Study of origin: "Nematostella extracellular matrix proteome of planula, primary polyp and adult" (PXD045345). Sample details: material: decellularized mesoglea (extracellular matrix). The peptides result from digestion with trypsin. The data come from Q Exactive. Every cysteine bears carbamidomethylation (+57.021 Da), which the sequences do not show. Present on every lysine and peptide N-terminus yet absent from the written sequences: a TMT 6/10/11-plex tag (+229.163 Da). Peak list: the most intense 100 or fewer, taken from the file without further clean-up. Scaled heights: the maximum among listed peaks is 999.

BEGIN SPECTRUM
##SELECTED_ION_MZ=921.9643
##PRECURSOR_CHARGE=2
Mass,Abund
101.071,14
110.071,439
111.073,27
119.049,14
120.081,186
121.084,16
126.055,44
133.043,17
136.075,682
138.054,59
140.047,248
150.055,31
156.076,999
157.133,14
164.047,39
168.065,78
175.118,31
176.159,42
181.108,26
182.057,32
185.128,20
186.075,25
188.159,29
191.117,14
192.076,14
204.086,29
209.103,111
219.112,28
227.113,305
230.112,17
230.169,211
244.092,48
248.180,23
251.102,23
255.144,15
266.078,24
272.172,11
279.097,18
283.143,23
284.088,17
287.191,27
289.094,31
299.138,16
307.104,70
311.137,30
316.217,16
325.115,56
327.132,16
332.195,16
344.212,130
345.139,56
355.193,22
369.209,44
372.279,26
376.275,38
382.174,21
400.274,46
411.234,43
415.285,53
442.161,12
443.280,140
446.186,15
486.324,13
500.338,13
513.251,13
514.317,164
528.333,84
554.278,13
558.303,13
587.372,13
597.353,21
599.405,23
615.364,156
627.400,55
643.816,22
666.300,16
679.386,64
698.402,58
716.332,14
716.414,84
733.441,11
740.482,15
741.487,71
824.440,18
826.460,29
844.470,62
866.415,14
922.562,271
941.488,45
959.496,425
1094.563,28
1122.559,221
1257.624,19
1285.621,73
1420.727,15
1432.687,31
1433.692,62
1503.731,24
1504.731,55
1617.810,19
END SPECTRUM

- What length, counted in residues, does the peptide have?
  A total of 14 residues.

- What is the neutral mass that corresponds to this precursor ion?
  First m/z − 1.00728, then × 2: 1841.914 Da.

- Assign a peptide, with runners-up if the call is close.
  NVATTQDYYFALAH
Chance of being right: 99%

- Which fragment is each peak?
  - imm Q, 101.071
- imm H, 110.071
- imm H+i, 111.073
- imm F, 120.081
- imm F+i, 121.084
- imm Y, 136.075
- y_1, 156.076
- internal AL-CO, 157.133
- internal AL, 185.128
- internal FA-CO, 191.117
- y_2-H2O, 209.103
- internal FA, 219.112
- y_2, 227.113
- internal TQ, 230.112
- tag ion, 230.169
- internal QD, 244.092
- internal DY-CO, 251.102
- internal DY, 279.097
- internal YF-CO, 283.143
- internal YY-CO, 299.138
- internal YF, 311.137
- a_1, 316.217
- internal YY, 327.132
- internal FAL, 332.195
- b_1, 344.212
- internal TQD, 345.139
- internal YFA, 382.174
- y_4, 411.234
- a_2, 415.285
- internal DYY, 442.161
- b_2, 443.280
- internal TTQD, 446.186
- a_3, 486.324
- b_3, 514.317
- y_5, 558.303
- a_4, 587.372
- b_4-H2O, 597.353
- b_4, 615.364
- b_5-H2O, 698.402
- b_5, 716.414
- b_6-H2O, 826.460
- b_6, 844.470
- b_7-H2O, 941.488
- b_7, 959.496
- a_8, 1094.563
- b_8, 1122.559
- a_9, 1257.624
- b_9, 1285.621
- b_10, 1432.687
- b_11, 1503.731

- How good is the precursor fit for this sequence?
  m/z calculated: 921.9648. Resulting error: -0.6 ppm.